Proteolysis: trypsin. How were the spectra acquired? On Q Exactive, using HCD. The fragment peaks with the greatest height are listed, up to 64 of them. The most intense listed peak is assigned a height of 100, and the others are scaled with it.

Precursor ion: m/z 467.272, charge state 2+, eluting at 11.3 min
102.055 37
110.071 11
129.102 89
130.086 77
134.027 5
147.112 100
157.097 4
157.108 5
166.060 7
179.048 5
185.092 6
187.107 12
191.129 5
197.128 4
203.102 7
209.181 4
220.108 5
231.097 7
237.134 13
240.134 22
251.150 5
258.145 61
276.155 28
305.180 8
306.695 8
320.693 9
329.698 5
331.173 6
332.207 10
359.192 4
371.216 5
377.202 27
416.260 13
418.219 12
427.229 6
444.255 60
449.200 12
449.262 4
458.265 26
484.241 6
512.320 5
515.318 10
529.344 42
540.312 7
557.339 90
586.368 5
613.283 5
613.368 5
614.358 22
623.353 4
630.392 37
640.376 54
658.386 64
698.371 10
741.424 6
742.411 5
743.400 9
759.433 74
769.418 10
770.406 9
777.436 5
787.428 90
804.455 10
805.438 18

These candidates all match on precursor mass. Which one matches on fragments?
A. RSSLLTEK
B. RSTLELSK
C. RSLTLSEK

It is A, RSSLLTEK. Counting the matched b and y ions gives 10 for A, 4 for B and 7 for C.

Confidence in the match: very strong
Fragment ions: 102.055 (imm. E), 129.102 (y1-H2O), 130.086 (y1-NH3), 147.112 (y1), 203.102 (internal TE-CO), 231.097 (internal TE), 237.134 (y4-NH3++), 258.145 (y2-H2O), 276.155 (y2), 320.693 (b6-H2O++), 329.698 (b6++), 331.173 (b3), 359.192 (y3-H2O), 377.202 (y3), 416.260 (a4), 427.229 (b4-NH3), 444.255 (b4), 458.265 (parent-H2O++), 529.344 (a5), 540.312 (b5-NH3), 557.339 (b5), 630.392 (a6), 640.376 (b6-H2O), 658.386 (b6), 759.433 (a7), 769.418 (b7-H2O), 770.406 (b7-NH3), 777.436 (y7), 787.428 (b7)